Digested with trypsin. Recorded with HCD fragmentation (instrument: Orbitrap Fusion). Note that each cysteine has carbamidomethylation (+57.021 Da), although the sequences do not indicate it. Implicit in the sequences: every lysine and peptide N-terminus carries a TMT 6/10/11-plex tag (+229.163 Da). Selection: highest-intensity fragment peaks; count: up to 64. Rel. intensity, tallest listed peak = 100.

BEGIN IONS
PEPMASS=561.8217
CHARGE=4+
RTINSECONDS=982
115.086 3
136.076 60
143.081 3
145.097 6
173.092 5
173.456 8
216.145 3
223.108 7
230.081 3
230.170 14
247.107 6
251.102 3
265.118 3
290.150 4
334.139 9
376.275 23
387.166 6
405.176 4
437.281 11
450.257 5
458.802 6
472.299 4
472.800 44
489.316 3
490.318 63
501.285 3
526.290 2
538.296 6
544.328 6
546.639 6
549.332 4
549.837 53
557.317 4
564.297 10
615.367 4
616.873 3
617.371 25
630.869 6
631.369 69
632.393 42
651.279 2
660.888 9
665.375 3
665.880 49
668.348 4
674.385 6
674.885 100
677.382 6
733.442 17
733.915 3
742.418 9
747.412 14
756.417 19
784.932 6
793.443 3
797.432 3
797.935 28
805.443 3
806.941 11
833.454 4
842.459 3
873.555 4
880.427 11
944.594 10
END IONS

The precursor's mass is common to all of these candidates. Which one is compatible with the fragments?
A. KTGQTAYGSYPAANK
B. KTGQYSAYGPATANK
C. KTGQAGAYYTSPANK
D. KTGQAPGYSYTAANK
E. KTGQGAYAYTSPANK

D. In terms of matched b and y ions, the counts are 7 for A, 7 for B, 7 for C, 14 for D and 5 for E.

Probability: 99%
Peaks accounted for: 115.086 [int(AA-CO)] | 136.076 [imm(Y)] | 143.081 [int(AA)] | 145.097 [int(TA-CO)] | 173.092 [int(TA)] | 223.108 [int(YS-CO)] | 230.170 [cleaved tag] | 247.107 [int(YT-H2O)] | 251.102 [int(YS)] | 265.118 [int(YT)] | 376.275 [y1] | 405.176 [int(PGYS)] | 437.281 [b4 2+] | 472.800 [b5 2+] | 490.318 [y2] | 544.328 [y3-NH3] | 549.837 [b7 2+] | 557.317 [precursor-H2O 4+] | 615.367 [y4-NH3] | 631.369 [b8 2+] | 632.393 [y4] | 665.880 [b9-H2O 2+] | 674.885 [b9 2+] | 733.442 [y5] | 747.412 [b10-H2O 2+] | 756.417 [b10 2+] | 797.935 [b11-H2O 2+] | 806.941 [b11 2+] | 833.454 [b12-H2O 2+] | 842.459 [b12 2+] | 873.555 [b4] | 944.594 [b5]